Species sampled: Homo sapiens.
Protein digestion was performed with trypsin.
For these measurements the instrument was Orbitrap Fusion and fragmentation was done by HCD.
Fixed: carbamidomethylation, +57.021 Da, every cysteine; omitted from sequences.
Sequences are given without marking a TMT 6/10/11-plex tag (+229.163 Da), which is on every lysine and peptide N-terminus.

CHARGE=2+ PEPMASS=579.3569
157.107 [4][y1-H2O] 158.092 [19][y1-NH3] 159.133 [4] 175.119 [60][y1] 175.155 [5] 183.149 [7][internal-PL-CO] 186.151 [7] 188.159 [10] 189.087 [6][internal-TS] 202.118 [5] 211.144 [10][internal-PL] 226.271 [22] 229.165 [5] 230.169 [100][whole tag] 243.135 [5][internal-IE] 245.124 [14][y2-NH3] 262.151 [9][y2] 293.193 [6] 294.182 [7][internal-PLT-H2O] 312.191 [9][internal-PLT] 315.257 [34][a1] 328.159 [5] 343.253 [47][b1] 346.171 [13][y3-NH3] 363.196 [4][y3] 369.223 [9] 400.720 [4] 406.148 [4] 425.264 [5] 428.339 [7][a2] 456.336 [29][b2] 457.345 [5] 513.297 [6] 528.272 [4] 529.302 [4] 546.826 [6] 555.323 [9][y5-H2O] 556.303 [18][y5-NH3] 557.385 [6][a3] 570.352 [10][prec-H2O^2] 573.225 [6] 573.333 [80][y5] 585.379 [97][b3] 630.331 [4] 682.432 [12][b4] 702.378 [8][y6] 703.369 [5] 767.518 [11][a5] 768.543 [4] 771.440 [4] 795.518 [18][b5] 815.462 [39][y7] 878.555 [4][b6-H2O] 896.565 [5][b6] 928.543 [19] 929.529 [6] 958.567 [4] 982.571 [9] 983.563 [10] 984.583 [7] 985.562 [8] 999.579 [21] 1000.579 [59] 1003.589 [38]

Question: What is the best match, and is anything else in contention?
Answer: IIEPLTSR (0.99)

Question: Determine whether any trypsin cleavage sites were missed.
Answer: There are none.

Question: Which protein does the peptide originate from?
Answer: Replication factor C subunit 4 (RFC4, P35249), residues 186 to 193.